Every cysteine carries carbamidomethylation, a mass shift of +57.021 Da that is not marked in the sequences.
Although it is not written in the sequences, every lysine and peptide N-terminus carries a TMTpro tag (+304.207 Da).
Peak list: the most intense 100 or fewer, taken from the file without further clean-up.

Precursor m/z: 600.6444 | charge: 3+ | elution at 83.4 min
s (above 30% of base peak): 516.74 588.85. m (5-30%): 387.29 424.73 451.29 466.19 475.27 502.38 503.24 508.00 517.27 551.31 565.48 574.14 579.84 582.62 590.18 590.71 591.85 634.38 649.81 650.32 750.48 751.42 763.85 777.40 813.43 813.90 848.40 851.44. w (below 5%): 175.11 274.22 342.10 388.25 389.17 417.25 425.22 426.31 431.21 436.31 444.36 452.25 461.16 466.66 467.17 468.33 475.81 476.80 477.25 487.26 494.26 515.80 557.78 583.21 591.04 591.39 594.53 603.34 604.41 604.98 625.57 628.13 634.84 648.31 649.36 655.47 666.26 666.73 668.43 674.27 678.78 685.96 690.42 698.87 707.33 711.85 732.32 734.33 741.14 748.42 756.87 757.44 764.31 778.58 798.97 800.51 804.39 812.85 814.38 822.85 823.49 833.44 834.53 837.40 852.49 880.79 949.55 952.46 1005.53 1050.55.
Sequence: MPDEATTFTDLVR
How sure: 99%
PTMs: only the fixed ones | Calculated mass: 1798.9096 Da | Mass error: +1.0 ppm | Cleavages seen: 11 of 12 | From protein: Glutamate--tRNA ligase (gltX, A0A291QH24) | Position in protein: 161-173 | Species: Streptomyces formicae | Neutral mass: 1798.911 Da | Residues the ladder does not order: F8-T9
Ion assignments:
* 274.22 = y2
* 387.29 = y3
* 502.38 = y4
* 750.48 = y6
* 851.44 = y7
* 952.46 = y8
* 476.80 = y8^2
* 634.38 = y11^2
* 436.31 = b1
* 648.31 = b3
* 777.40 = b4
* 848.40 = b5
* 949.55 = b6
* 475.27 = b6^2
* 650.32 = b9^2
* 707.33 = b10^2
* 763.85 = b11^2
* 813.43 = b12^2
* 833.44 = y7-H2O
* 516.74 = b7-H2O^2
* 590.18 = b8-H2O^2
* 388.25 = y3+i
* 649.36 = b3+i
* 751.42 = y6+i
* 778.58 = b4+i
* 834.53 = y7-H2O+i
* 852.49 = y7+i

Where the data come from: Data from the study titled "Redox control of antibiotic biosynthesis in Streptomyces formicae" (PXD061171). The sample originates from Streptomyces formicae. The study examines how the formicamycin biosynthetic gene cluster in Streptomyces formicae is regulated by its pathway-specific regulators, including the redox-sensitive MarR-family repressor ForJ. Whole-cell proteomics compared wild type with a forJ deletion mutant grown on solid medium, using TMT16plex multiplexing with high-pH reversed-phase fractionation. The digestion used trypsin. Fragmentation was carried out by CID, with Orbitrap Eclipse as the instrument. Fragment m/z values are accurate only to about 0.5.